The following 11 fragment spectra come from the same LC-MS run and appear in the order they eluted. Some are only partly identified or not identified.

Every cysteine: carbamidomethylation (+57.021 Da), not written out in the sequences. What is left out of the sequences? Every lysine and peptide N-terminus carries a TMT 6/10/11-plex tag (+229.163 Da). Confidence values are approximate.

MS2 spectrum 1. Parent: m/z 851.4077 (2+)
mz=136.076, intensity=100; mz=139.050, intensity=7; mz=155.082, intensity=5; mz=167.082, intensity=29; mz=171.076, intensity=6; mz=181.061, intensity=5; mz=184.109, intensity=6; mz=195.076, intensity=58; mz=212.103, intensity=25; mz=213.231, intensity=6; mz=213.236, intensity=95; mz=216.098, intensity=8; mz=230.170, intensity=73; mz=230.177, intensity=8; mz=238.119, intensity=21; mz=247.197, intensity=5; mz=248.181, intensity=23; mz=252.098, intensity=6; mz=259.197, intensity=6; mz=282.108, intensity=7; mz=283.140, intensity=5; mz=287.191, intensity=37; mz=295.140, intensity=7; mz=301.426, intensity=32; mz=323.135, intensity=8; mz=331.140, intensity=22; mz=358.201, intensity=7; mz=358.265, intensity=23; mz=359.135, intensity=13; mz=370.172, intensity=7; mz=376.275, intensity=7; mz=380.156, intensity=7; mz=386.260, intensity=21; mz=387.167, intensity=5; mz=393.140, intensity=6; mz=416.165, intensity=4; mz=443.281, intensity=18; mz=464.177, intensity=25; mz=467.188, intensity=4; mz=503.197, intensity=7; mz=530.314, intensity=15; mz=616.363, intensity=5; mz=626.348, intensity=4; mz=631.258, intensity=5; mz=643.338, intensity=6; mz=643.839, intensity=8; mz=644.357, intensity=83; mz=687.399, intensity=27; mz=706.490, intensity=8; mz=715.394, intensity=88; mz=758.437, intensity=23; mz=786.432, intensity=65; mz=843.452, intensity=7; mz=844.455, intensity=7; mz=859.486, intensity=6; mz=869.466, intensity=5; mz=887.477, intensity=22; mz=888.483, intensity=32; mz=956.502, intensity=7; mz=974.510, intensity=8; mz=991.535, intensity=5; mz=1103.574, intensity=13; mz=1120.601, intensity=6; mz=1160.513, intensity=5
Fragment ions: nothing assigned
Candidates, best first: none found

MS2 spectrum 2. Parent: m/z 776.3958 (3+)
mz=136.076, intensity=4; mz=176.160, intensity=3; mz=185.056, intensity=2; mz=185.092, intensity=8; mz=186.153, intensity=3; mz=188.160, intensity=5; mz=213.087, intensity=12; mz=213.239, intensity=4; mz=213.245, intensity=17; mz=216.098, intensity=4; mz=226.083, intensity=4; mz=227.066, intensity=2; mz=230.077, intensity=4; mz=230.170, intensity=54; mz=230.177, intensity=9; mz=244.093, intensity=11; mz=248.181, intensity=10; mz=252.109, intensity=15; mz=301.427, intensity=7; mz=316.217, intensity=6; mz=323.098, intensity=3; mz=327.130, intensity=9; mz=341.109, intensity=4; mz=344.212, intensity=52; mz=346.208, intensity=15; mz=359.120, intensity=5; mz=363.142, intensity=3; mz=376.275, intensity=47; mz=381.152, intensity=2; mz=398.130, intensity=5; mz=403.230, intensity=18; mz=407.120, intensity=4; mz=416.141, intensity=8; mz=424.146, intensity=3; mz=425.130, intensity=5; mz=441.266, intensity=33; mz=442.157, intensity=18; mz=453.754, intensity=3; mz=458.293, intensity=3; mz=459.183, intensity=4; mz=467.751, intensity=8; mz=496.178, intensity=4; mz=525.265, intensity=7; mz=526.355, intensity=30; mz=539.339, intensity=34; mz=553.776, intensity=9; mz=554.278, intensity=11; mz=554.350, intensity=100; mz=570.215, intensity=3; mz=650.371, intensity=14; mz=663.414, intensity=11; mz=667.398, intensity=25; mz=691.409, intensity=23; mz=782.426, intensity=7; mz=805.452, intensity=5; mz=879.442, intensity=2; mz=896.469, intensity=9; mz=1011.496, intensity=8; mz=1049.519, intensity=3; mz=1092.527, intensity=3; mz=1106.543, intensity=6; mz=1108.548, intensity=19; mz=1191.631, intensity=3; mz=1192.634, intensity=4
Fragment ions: 376.275 -> y1, 539.339 -> y2, 667.398 -> y3, 782.426 -> y4, 896.469 -> y5, 1011.496 -> y6, 1108.548 -> y7, 344.212 -> b1, 441.266 -> b2, 554.350 -> b3, 691.409 -> b4, 346.208 -> b4++, 805.452 -> b5, 403.230 -> b5++, 467.751 -> b6++, 1049.519 -> b7, 525.265 -> b7++, 1106.543 -> b8, 553.776 -> b8++, 650.371 -> y3-NH3, 879.442 -> y5-NH3, 316.217 -> a1, 526.355 -> a3, 663.414 -> a4, 185.092 -> int(PN(+0.98)-CO), 213.087 -> int(PN(+0.98)), 216.098 -> int(NE-CO), 226.083 -> int(NE-H2O), 230.077 -> int(N(+0.98)N), 244.093 -> int(NE), 252.109 -> int(HN), 327.130 -> int(PN(+0.98)N), 341.109 -> int(NED-H2O), 359.120 -> int(NED), 363.142 -> int(HNE-H2O), 381.152 -> int(HNE), 416.141 -> int(NEDG), 442.157 -> int(PN(+0.98)ND), 496.178 -> int(HNED), 570.215 -> int(PN(+0.98)NDQ), 136.076 -> Imm-Y, 230.170 -> cleaved tag, 554.278 -> b8++ iso1
Candidates, best first:
* NPLHNEDGLPN(+0.98)NDQYK (firm)
Mods: deamidation on N11
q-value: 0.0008
Order not fixed by the main ion series: none

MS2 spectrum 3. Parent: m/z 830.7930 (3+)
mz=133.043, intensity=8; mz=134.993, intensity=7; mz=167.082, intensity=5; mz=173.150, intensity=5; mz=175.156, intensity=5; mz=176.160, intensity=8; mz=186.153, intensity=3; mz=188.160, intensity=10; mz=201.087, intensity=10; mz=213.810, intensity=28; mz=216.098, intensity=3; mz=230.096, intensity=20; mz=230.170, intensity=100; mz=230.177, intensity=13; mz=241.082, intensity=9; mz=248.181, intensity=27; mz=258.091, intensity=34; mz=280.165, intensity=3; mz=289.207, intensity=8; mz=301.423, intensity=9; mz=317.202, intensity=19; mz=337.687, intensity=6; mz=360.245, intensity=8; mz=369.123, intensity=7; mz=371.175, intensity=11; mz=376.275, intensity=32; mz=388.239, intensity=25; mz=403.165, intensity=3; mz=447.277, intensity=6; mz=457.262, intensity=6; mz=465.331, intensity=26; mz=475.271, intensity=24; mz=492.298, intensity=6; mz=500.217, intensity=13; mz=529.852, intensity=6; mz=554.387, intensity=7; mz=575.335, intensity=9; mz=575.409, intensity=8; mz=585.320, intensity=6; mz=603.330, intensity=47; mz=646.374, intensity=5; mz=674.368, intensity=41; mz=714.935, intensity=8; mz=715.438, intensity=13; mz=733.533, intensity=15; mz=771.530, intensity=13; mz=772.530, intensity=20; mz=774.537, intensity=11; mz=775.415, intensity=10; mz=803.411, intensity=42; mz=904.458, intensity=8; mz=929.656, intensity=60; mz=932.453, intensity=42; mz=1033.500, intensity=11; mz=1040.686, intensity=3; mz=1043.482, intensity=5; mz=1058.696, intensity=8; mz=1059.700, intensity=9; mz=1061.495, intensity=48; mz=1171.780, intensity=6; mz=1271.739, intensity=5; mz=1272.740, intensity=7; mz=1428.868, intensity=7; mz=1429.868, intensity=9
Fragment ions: 376.275 -> y1, 733.533 -> y2, 929.656 -> y4, 465.331 -> y4++, 1058.696 -> y5, 529.852 -> y5++, 1171.780 -> y6, 1428.868 -> y8, 714.935 -> y8++, 317.202 -> b1, 388.239 -> b2, 475.271 -> b3, 603.330 -> b4, 674.368 -> b5, 803.411 -> b6, 932.453 -> b7, 1061.495 -> b8, 1040.686 -> y5-H2O, 457.262 -> b3-H2O, 585.320 -> b4-H2O, 1043.482 -> b8-H2O, 289.207 -> a1, 360.245 -> a2, 447.277 -> a3, 575.335 -> a4, 646.374 -> a5, 775.415 -> a6, 904.458 -> a7, 1033.500 -> a8, 201.087 -> int(AE), 216.098 -> int(SQ), 230.096 -> int(PC-CO), 258.091 -> int(PC), 371.175 -> int(PCL), 403.165 -> int(CLE), 500.217 -> int(EPCL), 554.387 -> int(PVK), 133.043 -> Imm-C(cam), 230.170 -> cleaved tag, 715.438 -> y8++ iso1, 1059.700 -> y5 iso1, 1429.868 -> y8 iso1
Candidates, best first:
* SASQAEEEPCLEPVKK isolated at M+1 (firm)
Mods: only the fixed ones
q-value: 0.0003
Order not fixed by the main ion series: P9-C10, P13-V14

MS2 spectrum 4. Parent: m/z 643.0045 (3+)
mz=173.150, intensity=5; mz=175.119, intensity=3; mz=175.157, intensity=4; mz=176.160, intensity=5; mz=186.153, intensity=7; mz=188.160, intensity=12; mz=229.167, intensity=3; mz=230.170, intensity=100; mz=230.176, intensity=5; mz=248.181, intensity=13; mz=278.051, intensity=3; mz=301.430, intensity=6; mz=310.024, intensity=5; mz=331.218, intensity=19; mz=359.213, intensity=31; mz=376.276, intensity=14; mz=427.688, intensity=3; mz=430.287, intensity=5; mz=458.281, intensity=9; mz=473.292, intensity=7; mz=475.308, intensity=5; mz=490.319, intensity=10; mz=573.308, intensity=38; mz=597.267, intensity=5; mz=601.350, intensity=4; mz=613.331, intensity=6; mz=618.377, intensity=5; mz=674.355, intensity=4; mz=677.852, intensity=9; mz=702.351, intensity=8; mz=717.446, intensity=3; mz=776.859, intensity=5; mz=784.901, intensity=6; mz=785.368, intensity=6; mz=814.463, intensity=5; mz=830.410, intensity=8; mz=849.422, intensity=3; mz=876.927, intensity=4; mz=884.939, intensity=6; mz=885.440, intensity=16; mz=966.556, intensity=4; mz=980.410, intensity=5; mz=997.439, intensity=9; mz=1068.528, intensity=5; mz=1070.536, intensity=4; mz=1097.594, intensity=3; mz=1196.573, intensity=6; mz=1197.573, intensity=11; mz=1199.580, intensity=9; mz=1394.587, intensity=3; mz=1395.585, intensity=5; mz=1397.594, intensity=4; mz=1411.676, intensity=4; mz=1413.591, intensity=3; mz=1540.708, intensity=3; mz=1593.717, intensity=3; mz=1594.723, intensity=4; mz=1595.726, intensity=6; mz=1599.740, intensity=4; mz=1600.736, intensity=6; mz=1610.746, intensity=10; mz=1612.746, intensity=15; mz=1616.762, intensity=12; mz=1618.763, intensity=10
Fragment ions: nothing assigned
Candidates, best first: not identified

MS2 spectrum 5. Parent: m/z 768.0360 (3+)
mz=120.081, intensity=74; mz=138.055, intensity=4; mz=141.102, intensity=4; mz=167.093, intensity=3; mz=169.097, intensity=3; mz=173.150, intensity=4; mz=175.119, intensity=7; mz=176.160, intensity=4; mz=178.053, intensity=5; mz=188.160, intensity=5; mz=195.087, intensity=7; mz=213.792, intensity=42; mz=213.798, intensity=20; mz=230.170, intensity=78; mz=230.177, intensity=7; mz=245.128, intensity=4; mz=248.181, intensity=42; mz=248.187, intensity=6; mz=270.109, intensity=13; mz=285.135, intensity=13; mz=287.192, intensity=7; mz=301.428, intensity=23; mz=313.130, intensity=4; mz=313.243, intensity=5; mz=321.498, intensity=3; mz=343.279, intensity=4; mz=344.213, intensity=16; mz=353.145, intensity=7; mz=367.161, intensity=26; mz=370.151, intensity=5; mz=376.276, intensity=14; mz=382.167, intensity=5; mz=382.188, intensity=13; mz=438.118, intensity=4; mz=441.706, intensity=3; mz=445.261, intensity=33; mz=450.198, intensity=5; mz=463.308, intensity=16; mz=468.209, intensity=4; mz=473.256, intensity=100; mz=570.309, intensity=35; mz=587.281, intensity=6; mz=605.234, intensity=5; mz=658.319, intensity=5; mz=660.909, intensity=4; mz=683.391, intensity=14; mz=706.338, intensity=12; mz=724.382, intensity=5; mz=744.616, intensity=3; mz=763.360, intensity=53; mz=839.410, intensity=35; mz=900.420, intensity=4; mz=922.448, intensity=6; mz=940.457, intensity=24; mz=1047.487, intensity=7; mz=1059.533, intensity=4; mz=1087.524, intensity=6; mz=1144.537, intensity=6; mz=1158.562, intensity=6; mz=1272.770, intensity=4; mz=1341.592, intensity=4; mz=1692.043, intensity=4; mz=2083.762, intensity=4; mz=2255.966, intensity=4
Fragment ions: 376.276 -> y1, 463.308 -> y2, 706.338 -> y3, 763.360 -> y4, 382.188 -> y4++, 900.420 -> y5, 1047.487 -> y6, 1144.537 -> y7, 287.192 -> b1, 344.213 -> b2, 473.256 -> b3, 570.309 -> b4, 724.382 -> b6, 839.410 -> b7, 940.457 -> b8, 1087.524 -> b9, 1158.562 -> b10, 441.706 -> y5-H2O++, 922.448 -> b8-H2O, 445.261 -> a3, 1059.533 -> a9, 141.102 -> int(AP-CO), 167.093 -> int(HG-CO), 169.097 -> int(AP), 195.087 -> int(HG), 245.128 -> int(PF), 270.109 -> int(PGD), 285.135 -> int(FH), 367.161 -> int(PPGD), 438.118 -> int(HGY(+79.97)), 468.209 -> int(PPGDT), 120.081 -> Imm-F, 230.170 -> cleaved tag
Candidates, best first:
* GGEPPGDTFAPFHGY(+79.97)SK (firm)
Mods: phosphorylation on Y15
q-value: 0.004
Order not fixed by the main ion series: P5-G6

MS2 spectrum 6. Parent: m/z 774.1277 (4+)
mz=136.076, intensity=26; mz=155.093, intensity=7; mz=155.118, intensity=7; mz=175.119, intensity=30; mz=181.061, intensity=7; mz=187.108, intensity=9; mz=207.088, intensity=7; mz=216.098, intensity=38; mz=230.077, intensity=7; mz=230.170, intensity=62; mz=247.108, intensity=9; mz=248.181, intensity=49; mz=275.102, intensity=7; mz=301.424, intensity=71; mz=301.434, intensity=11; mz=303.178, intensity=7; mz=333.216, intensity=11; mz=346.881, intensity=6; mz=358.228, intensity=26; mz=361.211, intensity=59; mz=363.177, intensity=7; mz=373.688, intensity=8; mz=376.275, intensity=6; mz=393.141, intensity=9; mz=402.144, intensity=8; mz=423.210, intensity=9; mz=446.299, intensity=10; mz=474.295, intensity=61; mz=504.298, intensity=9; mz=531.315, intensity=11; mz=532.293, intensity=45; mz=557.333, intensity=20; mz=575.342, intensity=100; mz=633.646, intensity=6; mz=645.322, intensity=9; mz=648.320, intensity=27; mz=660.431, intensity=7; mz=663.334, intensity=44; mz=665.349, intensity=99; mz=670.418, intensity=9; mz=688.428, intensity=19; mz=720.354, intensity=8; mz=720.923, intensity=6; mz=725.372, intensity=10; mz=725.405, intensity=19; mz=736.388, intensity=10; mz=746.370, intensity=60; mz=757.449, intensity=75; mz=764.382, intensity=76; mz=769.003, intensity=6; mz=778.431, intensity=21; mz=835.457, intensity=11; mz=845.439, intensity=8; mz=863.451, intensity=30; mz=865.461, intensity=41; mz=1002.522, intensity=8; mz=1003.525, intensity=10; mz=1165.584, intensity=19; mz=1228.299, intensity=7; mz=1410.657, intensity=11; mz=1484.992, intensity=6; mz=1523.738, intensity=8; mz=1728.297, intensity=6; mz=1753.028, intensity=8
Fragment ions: 175.119 -> y1, 303.178 -> y2, 665.349 -> y5, 778.431 -> y6, 865.461 -> y7, 1002.522 -> y8, 1165.584 -> y9, 358.228 -> b1, 532.293 -> b3, 663.334 -> b4, 764.382 -> b5, 863.451 -> b6, 423.210 -> y3-NH3, 648.320 -> y5-NH3, 645.322 -> b4-H2O, 746.370 -> b5-H2O, 845.439 -> b6-H2O, 504.298 -> a3, 736.388 -> a5, 835.457 -> a6, 187.108 -> int(VS), 216.098 -> int(SQ), 230.077 -> int(DN), 363.177 -> int(PQH), 393.141 -> int(YDN), 136.076 -> Imm-Y, 230.170 -> cleaved tag, 1003.525 -> y8 iso1
Candidates, best first:
* QSSMTVVSQYDNLEDYHSLPQHQR isolated at M+2 (good)
Mods: only the fixed ones
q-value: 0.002
Order not fixed by the main ion series: V7-D15, P20-H22

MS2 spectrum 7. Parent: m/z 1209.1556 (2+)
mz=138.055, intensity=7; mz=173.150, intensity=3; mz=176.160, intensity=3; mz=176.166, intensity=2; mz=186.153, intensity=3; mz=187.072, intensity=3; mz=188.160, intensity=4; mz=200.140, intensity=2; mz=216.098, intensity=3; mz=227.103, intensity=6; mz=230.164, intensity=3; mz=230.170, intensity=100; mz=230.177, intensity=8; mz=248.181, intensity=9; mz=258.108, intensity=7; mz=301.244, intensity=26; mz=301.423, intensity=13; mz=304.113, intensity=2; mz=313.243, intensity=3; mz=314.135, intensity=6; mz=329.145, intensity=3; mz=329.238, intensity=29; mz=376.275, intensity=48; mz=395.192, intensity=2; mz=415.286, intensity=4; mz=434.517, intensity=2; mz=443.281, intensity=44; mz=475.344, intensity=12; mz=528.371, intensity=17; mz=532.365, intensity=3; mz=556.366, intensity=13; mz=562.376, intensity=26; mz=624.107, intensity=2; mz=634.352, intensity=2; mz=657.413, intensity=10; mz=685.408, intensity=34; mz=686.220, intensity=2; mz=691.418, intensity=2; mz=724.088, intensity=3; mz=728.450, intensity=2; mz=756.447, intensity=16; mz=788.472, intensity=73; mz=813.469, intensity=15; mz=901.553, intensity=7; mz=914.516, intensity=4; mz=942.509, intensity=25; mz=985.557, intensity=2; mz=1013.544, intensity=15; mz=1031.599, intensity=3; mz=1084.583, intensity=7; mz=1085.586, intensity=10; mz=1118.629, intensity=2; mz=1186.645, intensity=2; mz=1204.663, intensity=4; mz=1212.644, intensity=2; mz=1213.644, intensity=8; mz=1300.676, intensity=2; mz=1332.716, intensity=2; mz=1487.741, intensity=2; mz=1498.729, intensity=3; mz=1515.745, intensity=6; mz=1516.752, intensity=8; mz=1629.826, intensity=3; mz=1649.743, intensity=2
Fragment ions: 376.275 -> y1, 475.344 -> y2, 562.376 -> y3, 691.418 -> y4, 788.472 -> y5, 901.553 -> y6, 1204.663 -> y9, 1332.716 -> y10, 329.238 -> b1, 443.281 -> b2, 556.366 -> b3, 685.408 -> b4, 756.447 -> b5, 813.469 -> b6, 942.509 -> b7, 1013.544 -> b8, 1084.583 -> b9, 1212.644 -> b10, 1515.745 -> b13, 1186.645 -> y9-H2O, 1498.729 -> b13-NH3, 301.244 -> a1, 415.286 -> a2, 528.371 -> a3, 657.413 -> a4, 728.450 -> a5, 914.516 -> a7, 985.557 -> a8, 187.072 -> int(GE), 216.098 -> int(QS), 227.103 -> int(PE), 258.108 -> int(EAG), 304.113 -> int(SSE), 314.135 -> int(PES), 329.145 -> int(AGEA), 230.170 -> cleaved tag, 1085.586 -> b9 iso1, 1213.644 -> b10 iso1, 1516.752 -> b13 iso1
Candidates, best first:
* VNLEAGEAAQSSEIPESVK isolated at M+1 (firm)
Mods: only the fixed ones
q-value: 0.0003
Order not fixed by the main ion series: S11-E13

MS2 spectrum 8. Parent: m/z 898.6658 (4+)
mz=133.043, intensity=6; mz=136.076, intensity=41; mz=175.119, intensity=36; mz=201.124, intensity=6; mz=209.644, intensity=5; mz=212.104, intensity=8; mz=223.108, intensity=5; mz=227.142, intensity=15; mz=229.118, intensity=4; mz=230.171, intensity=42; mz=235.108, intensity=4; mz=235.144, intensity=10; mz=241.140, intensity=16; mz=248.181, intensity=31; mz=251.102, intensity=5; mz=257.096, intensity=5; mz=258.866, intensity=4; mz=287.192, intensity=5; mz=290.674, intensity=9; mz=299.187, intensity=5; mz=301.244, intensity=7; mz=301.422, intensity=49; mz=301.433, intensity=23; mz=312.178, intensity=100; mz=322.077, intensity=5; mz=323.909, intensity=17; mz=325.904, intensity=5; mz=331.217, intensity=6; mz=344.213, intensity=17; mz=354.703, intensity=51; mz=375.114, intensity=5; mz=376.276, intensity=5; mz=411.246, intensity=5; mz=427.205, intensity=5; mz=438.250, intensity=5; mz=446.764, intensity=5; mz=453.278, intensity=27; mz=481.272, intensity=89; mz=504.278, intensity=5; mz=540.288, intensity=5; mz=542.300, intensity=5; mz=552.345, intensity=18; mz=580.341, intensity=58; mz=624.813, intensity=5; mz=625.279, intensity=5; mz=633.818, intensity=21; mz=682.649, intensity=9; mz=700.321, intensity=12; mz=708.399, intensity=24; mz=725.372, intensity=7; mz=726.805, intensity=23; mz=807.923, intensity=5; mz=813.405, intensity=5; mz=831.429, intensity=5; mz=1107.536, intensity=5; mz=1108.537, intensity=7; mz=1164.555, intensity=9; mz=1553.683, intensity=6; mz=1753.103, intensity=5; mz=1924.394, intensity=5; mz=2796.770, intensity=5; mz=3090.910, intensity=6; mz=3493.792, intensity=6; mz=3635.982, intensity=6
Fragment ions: 175.119 -> y1, 312.178 -> y2, 427.205 -> y3, 540.288 -> y4, 700.321 -> y5, 813.405 -> y6, 287.192 -> b1, 344.213 -> b2, 481.272 -> b3, 241.140 -> b3++, 580.341 -> b4, 290.674 -> b4++, 708.399 -> b5, 354.703 -> b5++, 411.246 -> b6++, 446.764 -> b7++, 504.278 -> b8++, 633.818 -> b11++, 1107.536 -> y9-CH4SO, 1164.555 -> y10-CH4SO, 438.250 -> b7-NH3++, 624.813 -> b11-H2O++, 453.278 -> a3, 552.345 -> a4, 201.124 -> int(LS), 212.104 -> int(PN), 223.108 -> int(SY-CO), 229.118 -> int(DL), 251.102 -> int(SY), 375.114 -> int(DGSD), 133.043 -> Imm-C(cam), 136.076 -> Imm-Y, 230.171 -> cleaved tag, 1108.537 -> y9-CH4SO iso1
Candidates, best first:
* GGHVQLADGSDLSYVEDGTACGPNM(+15.99)LCLDHR isolated at M+2 (fair)
* GGHVQLADGSDLSYVEDGTACGP(+15.99)NMLCLDHR isolated at M+2 (speculative)
Localization is not certain.

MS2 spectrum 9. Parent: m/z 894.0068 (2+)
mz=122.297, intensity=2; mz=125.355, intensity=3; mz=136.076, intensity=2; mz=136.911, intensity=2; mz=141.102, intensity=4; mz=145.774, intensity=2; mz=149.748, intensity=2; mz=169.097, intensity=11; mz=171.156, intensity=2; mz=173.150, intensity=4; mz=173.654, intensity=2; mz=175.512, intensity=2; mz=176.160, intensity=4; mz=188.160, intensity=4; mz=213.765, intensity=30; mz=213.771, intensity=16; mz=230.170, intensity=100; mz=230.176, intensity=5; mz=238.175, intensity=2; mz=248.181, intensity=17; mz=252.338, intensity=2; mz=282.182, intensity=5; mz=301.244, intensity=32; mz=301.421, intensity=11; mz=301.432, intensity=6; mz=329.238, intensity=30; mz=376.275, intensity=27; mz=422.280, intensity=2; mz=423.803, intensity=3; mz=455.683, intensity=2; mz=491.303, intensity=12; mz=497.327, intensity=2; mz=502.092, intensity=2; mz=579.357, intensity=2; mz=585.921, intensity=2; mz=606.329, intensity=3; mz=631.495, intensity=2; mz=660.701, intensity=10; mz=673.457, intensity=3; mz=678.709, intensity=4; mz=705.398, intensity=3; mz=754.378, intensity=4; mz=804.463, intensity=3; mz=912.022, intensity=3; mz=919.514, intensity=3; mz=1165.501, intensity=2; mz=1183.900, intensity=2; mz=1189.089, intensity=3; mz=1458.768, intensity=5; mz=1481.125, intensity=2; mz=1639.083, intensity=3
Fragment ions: 376.275 -> y1, 491.303 -> y2, 606.329 -> y3, 705.398 -> y4, 804.463 -> y5, 329.238 -> b1, 497.327 -> b3, 301.244 -> a1, 282.182 -> int(PAI), 230.170 -> cleaved tag
Candidates, best first:
* VPAIEENVVDDK isolated at M+1 (good)
* VPAIEEN(+0.98)VVDDK (speculative)
The extra dalton could be deamidation or an isotope peak.
Mods: only the fixed ones
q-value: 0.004
Order not fixed by the main ion series: P2-A3, I4-N7

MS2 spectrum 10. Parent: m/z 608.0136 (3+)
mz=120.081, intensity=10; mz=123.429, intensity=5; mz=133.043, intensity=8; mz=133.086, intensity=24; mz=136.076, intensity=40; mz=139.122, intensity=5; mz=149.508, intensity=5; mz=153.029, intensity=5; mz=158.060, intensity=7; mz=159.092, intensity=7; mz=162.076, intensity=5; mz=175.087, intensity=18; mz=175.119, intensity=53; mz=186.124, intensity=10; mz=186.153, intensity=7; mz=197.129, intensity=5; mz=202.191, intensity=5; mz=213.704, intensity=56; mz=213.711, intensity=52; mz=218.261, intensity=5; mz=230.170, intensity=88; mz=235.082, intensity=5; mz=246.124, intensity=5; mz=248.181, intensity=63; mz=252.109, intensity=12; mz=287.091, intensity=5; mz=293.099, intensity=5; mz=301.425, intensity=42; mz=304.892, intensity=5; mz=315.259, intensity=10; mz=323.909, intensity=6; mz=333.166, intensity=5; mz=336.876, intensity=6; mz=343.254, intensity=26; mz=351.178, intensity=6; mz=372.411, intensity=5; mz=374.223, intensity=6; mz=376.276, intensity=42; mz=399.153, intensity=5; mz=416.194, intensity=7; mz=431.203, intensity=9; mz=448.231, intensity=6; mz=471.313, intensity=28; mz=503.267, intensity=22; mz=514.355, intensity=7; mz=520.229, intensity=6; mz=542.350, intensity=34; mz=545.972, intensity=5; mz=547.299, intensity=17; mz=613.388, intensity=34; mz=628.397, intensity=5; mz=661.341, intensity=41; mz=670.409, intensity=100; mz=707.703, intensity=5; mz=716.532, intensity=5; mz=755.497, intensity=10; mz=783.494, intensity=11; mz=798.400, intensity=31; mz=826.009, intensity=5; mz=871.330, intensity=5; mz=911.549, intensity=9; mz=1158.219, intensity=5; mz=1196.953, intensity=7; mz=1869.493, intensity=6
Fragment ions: 175.119 -> y1, 448.231 -> y3, 547.299 -> y4, 661.341 -> y5, 798.400 -> y6, 343.254 -> b1, 471.313 -> b2, 542.350 -> b3, 613.388 -> b4, 670.409 -> b5, 783.494 -> b6, 911.549 -> b7, 431.203 -> y3-NH3, 315.259 -> a1, 514.355 -> a3, 755.497 -> a6, 351.178 -> int(HNV), 416.194 -> int(NVW(+15.99)), 159.092 -> Imm-W, 230.170 -> cleaved tag
Candidates, best first:
* LQAAGIQLHNVW(+15.99)AR (fair)

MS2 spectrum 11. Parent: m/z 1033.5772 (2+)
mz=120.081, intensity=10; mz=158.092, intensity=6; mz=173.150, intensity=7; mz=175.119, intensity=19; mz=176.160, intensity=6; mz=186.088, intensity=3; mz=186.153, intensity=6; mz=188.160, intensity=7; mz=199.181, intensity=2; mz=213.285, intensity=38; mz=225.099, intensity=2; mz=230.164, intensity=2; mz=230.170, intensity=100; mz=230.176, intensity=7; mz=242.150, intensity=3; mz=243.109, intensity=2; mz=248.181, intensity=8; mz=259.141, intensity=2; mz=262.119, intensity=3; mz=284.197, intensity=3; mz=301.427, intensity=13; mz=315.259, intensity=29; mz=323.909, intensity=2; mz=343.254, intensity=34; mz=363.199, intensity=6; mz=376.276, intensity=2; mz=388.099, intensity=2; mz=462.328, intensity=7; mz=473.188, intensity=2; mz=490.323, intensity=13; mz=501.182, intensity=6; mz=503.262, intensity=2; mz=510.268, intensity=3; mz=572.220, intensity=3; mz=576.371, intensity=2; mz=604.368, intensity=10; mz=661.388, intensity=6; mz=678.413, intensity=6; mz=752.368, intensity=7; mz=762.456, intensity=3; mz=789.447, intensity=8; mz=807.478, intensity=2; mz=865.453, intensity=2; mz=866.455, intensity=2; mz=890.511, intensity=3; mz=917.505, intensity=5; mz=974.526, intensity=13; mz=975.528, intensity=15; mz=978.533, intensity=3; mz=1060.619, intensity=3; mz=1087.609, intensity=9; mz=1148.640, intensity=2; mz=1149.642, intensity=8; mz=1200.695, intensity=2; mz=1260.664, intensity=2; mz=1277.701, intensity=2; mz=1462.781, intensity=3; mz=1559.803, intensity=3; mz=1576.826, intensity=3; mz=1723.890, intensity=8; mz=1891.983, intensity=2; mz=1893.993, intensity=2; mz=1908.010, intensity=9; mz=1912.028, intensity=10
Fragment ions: 175.119 -> y1, 363.199 -> y3, 510.268 -> y4, 752.368 -> y6, 865.453 -> y7, 978.533 -> y8, 1148.640 -> y10, 343.254 -> b1, 490.323 -> b2, 604.368 -> b3, 661.388 -> b4, 789.447 -> b5, 917.505 -> b6, 974.526 -> b7, 1087.609 -> b8, 1200.695 -> b9, 158.092 -> y1-NH3, 259.141 -> y2-NH3, 315.259 -> a1, 462.328 -> a2, 576.371 -> a3, 284.197 -> int(GII), 503.262 -> int(IQNF), 120.081 -> Imm-F, 230.170 -> cleaved tag, 866.455 -> y7 iso1, 975.528 -> b7 iso1, 1149.642 -> y10 iso1
Candidates, best first:
* LFNGQQGIIIQNFSTR isolated at M+1 (good)
Mods: only the fixed ones
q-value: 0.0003
Order not fixed by the main ion series: Q11-N12, S14-T15

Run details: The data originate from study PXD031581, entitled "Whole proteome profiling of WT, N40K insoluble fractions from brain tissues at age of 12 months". Source organism: Mus musculus. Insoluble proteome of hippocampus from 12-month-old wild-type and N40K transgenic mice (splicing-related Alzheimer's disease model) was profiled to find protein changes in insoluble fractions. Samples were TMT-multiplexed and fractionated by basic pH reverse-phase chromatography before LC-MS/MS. Sample conditions: run type: fraction series; material: hippocampus; time: 12 months of age; extract: RIPA-insoluble fraction (8 M urea, 2% SDS); tmt mix: wild type and N40K transgenic; fraction: 32. Peptides were generated by digestion with trypsin. Instrument and fragmentation method: Q Exactive HF, HCD.